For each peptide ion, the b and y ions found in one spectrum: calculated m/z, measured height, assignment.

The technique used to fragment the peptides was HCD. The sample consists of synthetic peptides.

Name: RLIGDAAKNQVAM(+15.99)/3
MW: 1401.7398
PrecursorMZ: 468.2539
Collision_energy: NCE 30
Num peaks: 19
166.053 100 y1
237.090 54 y2
270.192 4 b2
336.159 3 y3
383.277 10 b3
413.251 2 b8²⁺
440.298 3 b4
464.217 1 y4
470.272 12 b9²⁺
534.301 33 b10²⁺
555.325 39 b5
583.836 12 b11²⁺
619.354 8 b12²⁺
626.362 20 b6
697.399 42 b7
706.355 5 y6
777.392 2 y7
825.494 12 b8
939.537 2 b9

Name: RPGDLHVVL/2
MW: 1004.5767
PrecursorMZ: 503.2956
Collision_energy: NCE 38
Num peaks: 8
132.102 2 y1
231.170 6 y2
338.680 100 b6²⁺
388.214 10 b7²⁺
426.210 42 b4
539.294 89 b5
676.353 57 b6
775.421 5 b7

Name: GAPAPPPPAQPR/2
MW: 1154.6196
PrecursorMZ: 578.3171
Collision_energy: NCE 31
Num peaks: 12
226.119 17 b3
297.156 8 b4
333.190 15 y6²⁺
381.716 18 y7²⁺
394.208 3 b5
430.243 100 y8²⁺
514.288 2 y10²⁺
568.320 3 y5
665.373 13 y6
762.426 18 y7
859.478 51 y8
930.516 4 y9

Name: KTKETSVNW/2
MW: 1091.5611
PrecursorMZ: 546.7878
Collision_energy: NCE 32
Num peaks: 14
205.097 94 y1
230.150 16 b2
319.140 65 y2
358.245 15 b3
387.721 4 b7²⁺
418.208 4 y3
444.743 16 b8²⁺
487.287 11 b4
588.335 17 b5
675.367 25 b6
774.436 100 b7
863.426 8 y7
888.479 89 b8
964.473 15 y8

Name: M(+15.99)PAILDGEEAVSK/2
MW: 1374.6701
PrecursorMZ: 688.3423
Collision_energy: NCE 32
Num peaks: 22
147.113 14 y1
234.145 58 y2
245.095 84 b2
316.133 70 b3
333.213 20 y3
404.250 23 y4
429.217 32 b4
533.293 12 y5
542.301 9 b5
614.825 14 y12²⁺
657.328 7 b6
662.336 3 y6
719.357 40 y7
834.384 69 y8
843.392 6 b8
947.468 100 y9
972.434 8 b9
1043.471 6 b10
1060.552 50 y10
1131.589 28 y11
1142.540 2 b11
1228.642 12 y12